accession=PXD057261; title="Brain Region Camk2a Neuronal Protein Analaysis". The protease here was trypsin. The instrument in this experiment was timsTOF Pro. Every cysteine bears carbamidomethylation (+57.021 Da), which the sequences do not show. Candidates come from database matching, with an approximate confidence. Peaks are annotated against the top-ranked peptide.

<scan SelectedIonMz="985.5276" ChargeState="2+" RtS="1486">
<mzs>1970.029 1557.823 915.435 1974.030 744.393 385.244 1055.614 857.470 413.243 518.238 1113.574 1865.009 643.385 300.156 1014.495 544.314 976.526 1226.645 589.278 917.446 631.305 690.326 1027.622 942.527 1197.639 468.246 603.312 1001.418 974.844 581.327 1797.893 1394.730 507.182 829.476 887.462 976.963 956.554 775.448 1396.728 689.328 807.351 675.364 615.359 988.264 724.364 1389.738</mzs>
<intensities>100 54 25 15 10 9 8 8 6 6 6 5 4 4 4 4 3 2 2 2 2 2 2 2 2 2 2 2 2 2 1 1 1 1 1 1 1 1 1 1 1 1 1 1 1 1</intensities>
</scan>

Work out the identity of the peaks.
y4: 518.24
y5: 589.28
y6: 690.33
y8: 915.44
y9: 1014.50
y10: 1113.57
y11: 1226.65
y12: 1389.74
y14: 1557.82
b3: 300.16
b4: 413.24
b6: 581.33
b7: 744.39
b8: 857.47
b9: 956.55
b10: 1055.61
a4: 385.24
a10: 1027.62
precursor-H2O++: 976.53
int. PAYIV: 544.31
int. PAYIVV: 643.39

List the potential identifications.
{"LEGIPAYIVVPQTAPNCK": "99%"}

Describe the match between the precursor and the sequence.
+3.2 ppm, based on a calculated m/z of 985.5244.